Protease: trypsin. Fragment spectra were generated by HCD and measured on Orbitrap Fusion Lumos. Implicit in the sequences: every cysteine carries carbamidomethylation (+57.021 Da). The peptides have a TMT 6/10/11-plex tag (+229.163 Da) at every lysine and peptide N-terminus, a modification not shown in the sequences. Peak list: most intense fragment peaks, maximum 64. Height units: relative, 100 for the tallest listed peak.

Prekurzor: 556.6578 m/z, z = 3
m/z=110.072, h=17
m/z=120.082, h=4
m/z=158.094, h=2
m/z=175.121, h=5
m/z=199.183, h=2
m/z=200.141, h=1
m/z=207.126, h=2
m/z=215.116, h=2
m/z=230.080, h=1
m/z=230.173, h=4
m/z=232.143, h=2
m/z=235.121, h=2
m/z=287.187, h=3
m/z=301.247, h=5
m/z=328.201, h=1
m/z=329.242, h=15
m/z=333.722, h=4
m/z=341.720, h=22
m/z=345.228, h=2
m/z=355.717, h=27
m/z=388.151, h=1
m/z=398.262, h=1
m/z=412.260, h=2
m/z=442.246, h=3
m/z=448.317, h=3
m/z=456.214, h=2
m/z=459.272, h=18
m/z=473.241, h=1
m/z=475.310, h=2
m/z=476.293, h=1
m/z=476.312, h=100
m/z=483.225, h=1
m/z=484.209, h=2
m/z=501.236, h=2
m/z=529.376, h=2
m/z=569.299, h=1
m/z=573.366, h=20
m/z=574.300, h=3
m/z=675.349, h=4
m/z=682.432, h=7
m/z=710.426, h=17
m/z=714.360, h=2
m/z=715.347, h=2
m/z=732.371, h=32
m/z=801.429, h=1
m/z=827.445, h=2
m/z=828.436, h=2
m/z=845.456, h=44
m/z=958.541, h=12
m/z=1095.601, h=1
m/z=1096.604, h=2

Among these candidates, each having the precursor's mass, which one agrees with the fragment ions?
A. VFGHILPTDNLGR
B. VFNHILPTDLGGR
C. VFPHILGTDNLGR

Option C, VFPHILGTDNLGR. Count of matched b and y ions: 8 for A, 4 for B and 16 for C.

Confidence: 99%
Fragment matches: 175.121 y1 +R, 232.143 y2 +G, 345.228 y3 +L, 459.272 y4 +N, 574.300 y5 +D, 675.349 y6 +T, 732.371 y7 +G, 845.456 y8 +L, 958.541 y9 +I, 1095.601 y10 +H, 329.242 b1 +V, 476.312 b2 +F, 573.366 b3 +P, 710.426 b4 +H, 355.717 b4^2, 412.260 b5^2 +I, 158.094 y1-NH3, 215.116 y2-NH3, 328.201 y3-NH3, 442.246 y4-NH3, 714.360 y7-H2O, 715.347 y7-NH3, 827.445 y8-H2O, 828.436 y8-NH3, 301.247 a1, 448.317 a2, 682.432 a4, 207.126 int. PH-CO, 230.080 int. DN, 235.121 int. PH, 388.151 int. GTDN, 110.072 immonium H, 120.082 immonium F, 230.173 intact tag, 1096.604 y10+i